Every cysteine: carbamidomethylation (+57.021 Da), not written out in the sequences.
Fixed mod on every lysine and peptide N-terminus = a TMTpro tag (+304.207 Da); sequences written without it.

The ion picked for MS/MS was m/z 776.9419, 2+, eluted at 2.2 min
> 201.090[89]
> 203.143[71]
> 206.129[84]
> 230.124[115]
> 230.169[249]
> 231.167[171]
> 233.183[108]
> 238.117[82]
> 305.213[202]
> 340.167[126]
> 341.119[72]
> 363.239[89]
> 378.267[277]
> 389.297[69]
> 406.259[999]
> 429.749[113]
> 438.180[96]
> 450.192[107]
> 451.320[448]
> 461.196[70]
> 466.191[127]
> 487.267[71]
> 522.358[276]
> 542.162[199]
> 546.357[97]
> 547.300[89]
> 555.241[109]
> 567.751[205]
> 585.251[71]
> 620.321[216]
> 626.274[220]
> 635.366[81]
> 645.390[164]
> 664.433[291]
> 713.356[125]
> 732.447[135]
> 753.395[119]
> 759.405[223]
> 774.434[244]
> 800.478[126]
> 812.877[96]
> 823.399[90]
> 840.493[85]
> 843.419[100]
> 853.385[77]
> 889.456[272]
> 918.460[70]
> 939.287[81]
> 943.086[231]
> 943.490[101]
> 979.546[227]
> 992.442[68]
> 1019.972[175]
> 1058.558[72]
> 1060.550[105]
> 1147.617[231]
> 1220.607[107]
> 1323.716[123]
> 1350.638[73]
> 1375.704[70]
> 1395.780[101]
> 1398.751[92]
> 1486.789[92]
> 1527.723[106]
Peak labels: 305.21 is tag ion; 378.27 is a1; 406.26 is b1; 451.32 is y1; 522.36 is y2; 546.36 is a3; 555.24 is int PAAEDA; 645.39 is b4; 664.43 is y4; 774.43 is b5; 889.46 is b6; 979.55 is y7; 1147.62 is y9
Ranked matches: {"TPAAEDAAAK": "99%"}
PTMs: only the fixed ones
Formula: C55[13C]14H115N13[15N]4O22
Monoisotopic mass: 1551.8754 Da
Intensity explained: 40%
Backbone bonds with an ion: 7 of 9
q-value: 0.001
Observed mass: 1551.869 Da
Peptide ends: one end was not made by the enzyme
Residues the ladder does not order: P2-A3

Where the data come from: The sample was prepared from Homo sapiens. Proteolysis was carried out with trypsin. Setup: Orbitrap Astral, HCD.